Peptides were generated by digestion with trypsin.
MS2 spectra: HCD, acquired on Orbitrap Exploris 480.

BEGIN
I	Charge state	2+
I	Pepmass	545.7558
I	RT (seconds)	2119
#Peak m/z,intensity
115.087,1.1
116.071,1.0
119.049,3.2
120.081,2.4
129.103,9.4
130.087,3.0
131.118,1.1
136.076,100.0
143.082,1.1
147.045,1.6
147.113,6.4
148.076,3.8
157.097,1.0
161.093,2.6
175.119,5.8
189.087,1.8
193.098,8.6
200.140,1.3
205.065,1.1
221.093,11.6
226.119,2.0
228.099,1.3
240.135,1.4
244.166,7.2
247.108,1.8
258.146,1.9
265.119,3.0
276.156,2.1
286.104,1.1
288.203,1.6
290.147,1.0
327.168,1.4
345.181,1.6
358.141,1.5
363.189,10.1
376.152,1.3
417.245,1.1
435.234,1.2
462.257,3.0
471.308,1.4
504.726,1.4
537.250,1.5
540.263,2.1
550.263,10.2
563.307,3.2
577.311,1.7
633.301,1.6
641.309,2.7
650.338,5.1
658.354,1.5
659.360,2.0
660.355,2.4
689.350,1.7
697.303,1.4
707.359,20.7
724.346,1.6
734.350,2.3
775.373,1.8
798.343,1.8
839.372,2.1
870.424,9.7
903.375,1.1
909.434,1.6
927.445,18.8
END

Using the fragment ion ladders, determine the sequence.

Since the precursor at m/z 545.7558 has charge 2+, its neutral mass is 1089.497 Da.

y fragments, read from the C-terminus, starting with one water and one proton (19.018):
y1 147.113: +128.095 = K
y2 276.156: +129.043 = E
y3 363.189: +87.033 = S
y4 462.257: +99.068 = V
y5 563.307: +101.050 = T
y6 650.338: +87.031 = S
y7 707.359: +57.021 = G
y8 870.424: +163.065 = Y
y9 927.445: +57.021 = G
Beyond the last y ion, up to the whole peptide (MH+): 163.06 = Y

This spectrum was matched to YGYGSTVSEK, which has a computed mass of 1089.498 Da.

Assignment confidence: 0.99
What each peak is: 147.113 is y(1) | 276.156 is y(2) | 363.189 is y(3) | 462.257 is y(4) | 563.307 is y(5) | 650.338 is y(6) | 707.359 is y(7) | 870.424 is y(8) | 927.445 is y(9) | 221.093 is b(2) | 129.103 is y(1)-H2O | 130.087 is y(1)-NH3 | 258.146 is y(2)-H2O | 345.181 is y(3)-H2O | 689.350 is y(7)-H2O | 909.434 is y(9)-H2O | 193.098 is a(2) | 537.250 is p-NH3²⁺ | 161.093 is int. ST-CO | 189.087 is int. ST | 136.076 is Y immonium